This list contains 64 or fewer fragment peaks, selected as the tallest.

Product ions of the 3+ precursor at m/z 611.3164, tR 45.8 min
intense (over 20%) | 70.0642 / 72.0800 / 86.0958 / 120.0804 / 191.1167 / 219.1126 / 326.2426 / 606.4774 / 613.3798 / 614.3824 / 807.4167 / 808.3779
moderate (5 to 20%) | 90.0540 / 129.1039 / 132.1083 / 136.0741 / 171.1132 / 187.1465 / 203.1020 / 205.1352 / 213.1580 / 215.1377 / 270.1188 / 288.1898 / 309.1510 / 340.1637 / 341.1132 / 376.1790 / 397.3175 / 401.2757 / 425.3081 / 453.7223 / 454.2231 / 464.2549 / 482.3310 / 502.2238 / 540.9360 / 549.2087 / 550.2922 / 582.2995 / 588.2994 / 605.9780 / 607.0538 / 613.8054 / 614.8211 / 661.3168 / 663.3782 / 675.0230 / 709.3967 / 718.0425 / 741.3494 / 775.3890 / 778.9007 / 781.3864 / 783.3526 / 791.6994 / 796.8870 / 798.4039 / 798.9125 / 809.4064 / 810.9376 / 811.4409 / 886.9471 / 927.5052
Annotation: y3 376.1790; y6 661.3168; y7 808.3779; y14(2+) 778.9007; y15(2+) 807.4167; b2 219.1126; b9 927.5052; b9(2+) 464.2549; b12(2+) 614.8211; y15-18(2+) 798.4039; y15-17(2+) 798.9125; a2 191.1167; int GL 171.1132; immonium P 70.0642; immonium L/I 86.0958; immonium F 120.0804
Best candidate: AFGLRPIDGPFGDINDK - 0.90
Modifications: none
Formula: C83H126N22O25
Theoretical neutral mass: 1830.9264 Da
Explained intensity: 46%
Protein's organism: Methylotuvimicrobium alcaliphilum
Stretches of unproven order: A1-F2, L4-G9, D13-I14, N15-K17

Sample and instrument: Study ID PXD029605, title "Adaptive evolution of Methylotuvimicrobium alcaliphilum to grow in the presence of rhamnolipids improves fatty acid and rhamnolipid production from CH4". In terms of species, the sample is from Methylotuvimicrobium alcaliphilum 20Z. The protease here was trypsin. Instrument | 6550 iFunnel Q-TOF LC/MS.